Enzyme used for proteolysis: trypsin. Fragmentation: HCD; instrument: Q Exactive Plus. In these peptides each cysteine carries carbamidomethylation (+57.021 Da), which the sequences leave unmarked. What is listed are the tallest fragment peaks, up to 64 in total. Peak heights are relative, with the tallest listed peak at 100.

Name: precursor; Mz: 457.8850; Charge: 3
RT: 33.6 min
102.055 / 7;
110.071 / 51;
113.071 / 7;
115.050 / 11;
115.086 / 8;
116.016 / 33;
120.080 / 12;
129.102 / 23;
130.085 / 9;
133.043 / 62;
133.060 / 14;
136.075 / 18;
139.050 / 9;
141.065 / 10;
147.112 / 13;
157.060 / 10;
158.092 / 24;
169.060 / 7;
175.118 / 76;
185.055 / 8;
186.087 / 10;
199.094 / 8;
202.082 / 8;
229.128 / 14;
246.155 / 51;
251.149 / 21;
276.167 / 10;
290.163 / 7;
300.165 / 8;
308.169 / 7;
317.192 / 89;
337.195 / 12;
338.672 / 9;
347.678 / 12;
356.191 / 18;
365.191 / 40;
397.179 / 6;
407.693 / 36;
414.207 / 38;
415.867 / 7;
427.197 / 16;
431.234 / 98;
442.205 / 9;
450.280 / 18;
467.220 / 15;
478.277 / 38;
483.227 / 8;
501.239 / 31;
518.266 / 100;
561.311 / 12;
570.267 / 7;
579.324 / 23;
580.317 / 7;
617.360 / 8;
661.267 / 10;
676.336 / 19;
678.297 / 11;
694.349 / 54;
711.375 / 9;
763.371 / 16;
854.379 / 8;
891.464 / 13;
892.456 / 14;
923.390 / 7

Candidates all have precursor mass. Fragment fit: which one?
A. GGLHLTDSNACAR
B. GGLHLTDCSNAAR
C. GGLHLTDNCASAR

GGLHLTDCSNAAR, listed as B.

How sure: 99%
Ion assignments: y1 +R at 175.118, y2 +A at 246.155, y3 +A at 317.192, y4 +N at 431.234, y5 +S at 518.266, y6 +C at 678.297, b2 +GG at 115.050, b4 +LH at 365.191, b5 +L at 478.277, b6 +T at 579.324, b6 2+ at 290.163, b7 +D at 694.349, b7 2+ at 347.678, b8 +C at 854.379, y1-NH3 at 158.092, y2-NH3 at 229.128, y3-NH3 at 300.165, y4-NH3 at 414.207, y5-NH3 at 501.239, y6-NH3 at 661.267, b6-H2O at 561.311, b7-H2O at 676.336, b7-H2O 2+ at 338.672, a4 at 337.195, a5 at 450.280, internal NA at 186.087, internal SN at 202.082, internal LH at 251.149, internal GLH at 308.169, internal HLTD at 467.220, imm. H at 110.071, imm. C(cam) at 133.043